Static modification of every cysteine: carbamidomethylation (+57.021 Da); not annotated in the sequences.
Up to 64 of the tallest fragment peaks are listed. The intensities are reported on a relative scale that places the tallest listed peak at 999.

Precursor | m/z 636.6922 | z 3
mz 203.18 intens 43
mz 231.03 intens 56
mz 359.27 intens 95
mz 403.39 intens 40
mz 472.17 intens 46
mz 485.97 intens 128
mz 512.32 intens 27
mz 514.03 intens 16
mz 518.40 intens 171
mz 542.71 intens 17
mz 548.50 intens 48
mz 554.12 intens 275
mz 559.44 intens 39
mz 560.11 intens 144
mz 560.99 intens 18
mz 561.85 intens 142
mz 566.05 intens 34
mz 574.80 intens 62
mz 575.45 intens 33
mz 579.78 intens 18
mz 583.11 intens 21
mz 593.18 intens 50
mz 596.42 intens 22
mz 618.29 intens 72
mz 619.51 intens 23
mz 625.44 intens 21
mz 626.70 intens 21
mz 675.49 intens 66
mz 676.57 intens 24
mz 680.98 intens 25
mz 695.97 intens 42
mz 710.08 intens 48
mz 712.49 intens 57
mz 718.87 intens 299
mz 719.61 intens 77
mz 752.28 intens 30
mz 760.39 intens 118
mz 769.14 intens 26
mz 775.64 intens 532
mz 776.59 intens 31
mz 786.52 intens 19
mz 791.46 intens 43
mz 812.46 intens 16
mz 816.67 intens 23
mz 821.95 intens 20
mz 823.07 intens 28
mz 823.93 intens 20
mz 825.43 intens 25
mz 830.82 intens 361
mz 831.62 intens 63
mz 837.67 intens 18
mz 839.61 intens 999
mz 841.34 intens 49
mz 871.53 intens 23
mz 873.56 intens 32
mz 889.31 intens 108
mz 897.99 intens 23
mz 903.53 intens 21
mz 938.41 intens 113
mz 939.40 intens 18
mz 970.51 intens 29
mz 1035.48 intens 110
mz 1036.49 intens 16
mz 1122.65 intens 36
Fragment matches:
- 839.61: y15^2+
- 775.64: y14^2+
- 830.82: y15-H2O^2+ or y15-NH3^2+
- 718.87: y13^2+
- 554.12: y15-H2O^3+
- 518.40: y9^2+
- 560.11: y15^3+
- 561.85: y10^2+
- 485.97: b9^2+
- 938.41: y8
- 1035.48: y9
- 889.31: y16^2+
- 359.27: b3
- 618.29: y11^2+
- 675.49: y12^2+
- 712.49: y6
- 231.03: b2
- 472.17: b4
- 1122.65: y10
- 970.51: b9
- 512.32: y4
- 825.43: y7
- 939.40: y8 isotope
- 1036.49: y9 isotope
Candidate sequences:
  MVQISNLSPLLTVDHIK (0.99)
Mods: none
Formula: C85H146N22O25S
Calculated mass: 1907.0550 Da
Precursor error: -0.1 ppm
Cleavages seen: 12 of 16
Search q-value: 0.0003
Precursor neutral mass: 1907.055 Da

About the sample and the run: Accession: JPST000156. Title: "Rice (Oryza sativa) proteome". The sample comes from Oryza sativa. The sample: material: undifferentiated cultured cells; extract: tryptic digest. The protease here was trypsin. Measured on LTQ Orbitrap. MS2 resolution: low (0.5 m/z tolerance).